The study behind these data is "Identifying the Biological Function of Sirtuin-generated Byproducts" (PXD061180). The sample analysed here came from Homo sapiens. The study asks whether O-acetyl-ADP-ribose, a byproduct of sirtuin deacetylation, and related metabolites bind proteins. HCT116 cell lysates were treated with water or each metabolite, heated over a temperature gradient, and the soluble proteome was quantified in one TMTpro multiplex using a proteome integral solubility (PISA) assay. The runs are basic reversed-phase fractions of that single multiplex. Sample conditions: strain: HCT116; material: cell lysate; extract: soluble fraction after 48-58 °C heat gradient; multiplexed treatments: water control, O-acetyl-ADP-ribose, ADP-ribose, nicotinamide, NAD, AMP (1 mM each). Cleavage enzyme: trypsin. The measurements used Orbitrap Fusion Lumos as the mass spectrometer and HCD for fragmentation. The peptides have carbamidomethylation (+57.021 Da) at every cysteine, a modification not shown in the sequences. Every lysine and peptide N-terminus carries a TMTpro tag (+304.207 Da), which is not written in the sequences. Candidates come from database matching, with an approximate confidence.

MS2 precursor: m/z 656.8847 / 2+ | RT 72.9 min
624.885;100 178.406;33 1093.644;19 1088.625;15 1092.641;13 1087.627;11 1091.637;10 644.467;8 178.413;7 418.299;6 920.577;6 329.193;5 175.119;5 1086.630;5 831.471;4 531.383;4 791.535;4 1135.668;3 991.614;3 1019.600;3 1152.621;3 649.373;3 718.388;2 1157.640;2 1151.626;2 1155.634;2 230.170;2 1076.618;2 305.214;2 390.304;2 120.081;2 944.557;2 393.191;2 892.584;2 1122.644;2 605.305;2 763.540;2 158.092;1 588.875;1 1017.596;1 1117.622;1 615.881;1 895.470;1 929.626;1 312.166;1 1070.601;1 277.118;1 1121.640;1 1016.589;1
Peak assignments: imm F (120.081); y1-NH3 (158.092); y1 (175.119); whole tag (305.214); y3-CH4SO (329.193); a1 (390.304); y3 (393.191); b1 (418.299); b2 (531.383); y5-CH4SO (605.305); precursor-CH4SO++ (624.885); b3 (644.467); y6-CH4SO (718.388); a4 (763.540); b4 (791.535); y7-CH4SO (831.471); a5 (892.584); y7 (895.470); b5 (920.577); b6 (991.614)
Candidates:
* LLLFEAM[+15.9949]R (fairly confident)
Mods: oxidation on M7; Elemental formula: C54[13C]7H102N12[15N]2O15S; Monoisotopic mass: 1311.7545 Da; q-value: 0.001; From protein: Glutamine--tRNA ligase (QARS1, P47897); Residues: 384-391; Taxon: Homo sapiens; Precursor neutral mass: 1311.755 Da; Specificity: one end was not made by the enzyme; Residues the ladder does not order: none